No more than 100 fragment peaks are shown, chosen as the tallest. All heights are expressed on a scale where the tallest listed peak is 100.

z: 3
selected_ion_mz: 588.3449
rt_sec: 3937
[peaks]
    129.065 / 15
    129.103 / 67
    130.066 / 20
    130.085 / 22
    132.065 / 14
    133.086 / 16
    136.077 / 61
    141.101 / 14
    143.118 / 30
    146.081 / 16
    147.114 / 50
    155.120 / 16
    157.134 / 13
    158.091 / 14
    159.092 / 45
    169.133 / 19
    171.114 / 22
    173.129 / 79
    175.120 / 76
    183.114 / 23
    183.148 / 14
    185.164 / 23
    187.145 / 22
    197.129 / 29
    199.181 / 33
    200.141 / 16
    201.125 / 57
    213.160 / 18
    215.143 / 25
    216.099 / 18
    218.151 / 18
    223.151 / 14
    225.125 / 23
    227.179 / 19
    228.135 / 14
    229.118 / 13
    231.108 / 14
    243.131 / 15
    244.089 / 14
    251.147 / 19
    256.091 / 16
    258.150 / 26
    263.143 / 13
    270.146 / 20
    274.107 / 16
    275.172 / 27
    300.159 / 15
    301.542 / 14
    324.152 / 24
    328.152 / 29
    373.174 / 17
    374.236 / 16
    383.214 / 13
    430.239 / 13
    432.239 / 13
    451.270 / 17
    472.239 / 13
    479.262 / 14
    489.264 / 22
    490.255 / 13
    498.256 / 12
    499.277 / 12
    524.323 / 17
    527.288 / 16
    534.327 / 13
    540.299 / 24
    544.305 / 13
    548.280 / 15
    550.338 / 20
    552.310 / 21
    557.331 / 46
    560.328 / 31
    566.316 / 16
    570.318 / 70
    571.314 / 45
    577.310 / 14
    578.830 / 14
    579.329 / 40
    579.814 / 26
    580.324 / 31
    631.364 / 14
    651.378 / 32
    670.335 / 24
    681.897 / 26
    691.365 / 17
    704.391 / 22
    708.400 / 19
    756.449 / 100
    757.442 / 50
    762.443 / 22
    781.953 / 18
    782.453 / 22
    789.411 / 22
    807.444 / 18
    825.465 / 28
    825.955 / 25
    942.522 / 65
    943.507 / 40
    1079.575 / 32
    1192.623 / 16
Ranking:
1. LSSLGLLHWPVWVGAK 99%
Molecular formula: C86H131N21O19
Error: +11.3 ppm
Backbone bonds with an ion: 11 of 15
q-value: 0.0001
Neutral mass: 1762.013 Da
Explained peaks: y1 (147.114); y2 (218.151); y3 (275.172); y4 (374.236); y5 (560.328); y7 (756.449); y8 (942.522); y9 (1079.575); y9 2+ (540.299); y12 2+ (681.897); y14 2+ (781.953); y15 2+ (825.465); b2 (201.125); y1-H2O (129.103); y1-NH3 (130.085); y2-H2O (200.141); y3-NH3 (258.150); b2-H2O (183.114); b3-H2O (270.146); a2 (173.129); int(VGA) (228.135); imm(W) (159.092); y14 2+ iso1 (782.453)

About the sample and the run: Sample from Homo sapiens. Digest: trypsin. Spectra were recorded on Q Exactive HF using HCD fragmentation.